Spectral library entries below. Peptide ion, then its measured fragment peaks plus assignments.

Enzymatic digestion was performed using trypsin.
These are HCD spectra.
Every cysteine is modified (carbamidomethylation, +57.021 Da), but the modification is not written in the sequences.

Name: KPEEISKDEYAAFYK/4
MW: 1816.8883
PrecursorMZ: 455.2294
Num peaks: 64
127.087 6
129.102 72 y1-H2O
130.086 24 y1-NH3
131.070 5
131.081 9
133.086 23
136.076 100 Imm-Y
141.066 4
143.081 5
143.118 13
147.113 37 y1
155.070 12
157.133 9
159.076 6
159.092 5
171.113 5
173.080 5
173.128 11
175.119 19
183.114 7
183.149 5
185.128 4
191.118 13
195.110 5
197.129 5
199.110 5
201.124 11
204.134 6
209.128 5 b2-NH3
215.139 5
217.081 5
219.113 6
226.118 7
226.154 9 b2
227.101 6
229.118 5
229.153 5
244.129 5
246.181 7
249.098 5
251.148 5
267.108 6
279.097 5
283.143 10
288.202 6
292.166 4 y2-H2O
305.184 5
310.176 25 y2
322.188 4
356.144 9 int(PEE)
380.198 4
392.180 13
430.169 10
437.273 5
457.245 11 y3
476.246 10
484.237 5 b4
522.328 4
528.281 11 y4
575.316 5
597.329 6 b5
599.320 4 y5
637.364 6
684.353 5 b6
Match confidence: probable, 90%
Other contenders: KPEEIGKEEYSAFYK - outside chance, 5%

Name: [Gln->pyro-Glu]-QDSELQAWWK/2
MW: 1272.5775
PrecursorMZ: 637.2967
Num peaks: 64
89.060 9
96.950 6
101.071 10 Imm-Q
102.055 87 Imm-E
110.071 10
120.081 26
127.086 6
129.102 30 y1-H2O
130.050 7
130.065 9
130.086 42 y1-NH3
132.081 7
136.076 12
147.112 53 y1
159.091 100 Imm-W
170.044 6
170.060 13
171.076 8
173.128 6
175.119 8
181.060 13
182.092 7
185.092 7
187.086 9
189.086 10 int(SE-CO)
197.128 9
199.071 68 a2
200.103 14 int(QA)
200.139 6
214.097 16
215.137 7
217.081 66 int(SE)
225.123 6
227.065 18 b2
242.149 23 int(LQ)
258.123 19 int(AW)
268.092 6
286.103 9 a3
288.171 19
296.087 15 b3-H2O
298.153 12
313.186 17 int(LQA)
314.098 26 b3
315.178 7 y2-H2O
316.164 19 y2-NH3
330.164 7 int(SEL)
333.191 79 y2
345.170 12 int(WW-CO)
353.180 6
373.164 11 int(WW)
386.181 13 int(QAW)
397.134 14
415.143 7 a4
425.129 53 b4-H2O
443.140 31 b4
492.204 8
519.270 24 y3
538.208 7 b5-H2O
556.220 9 b5
590.308 28 y4
700.350 6
701.341 14 y5-NH3
718.369 12 y5
831.447 8 y6
Match confidence: secure, 99%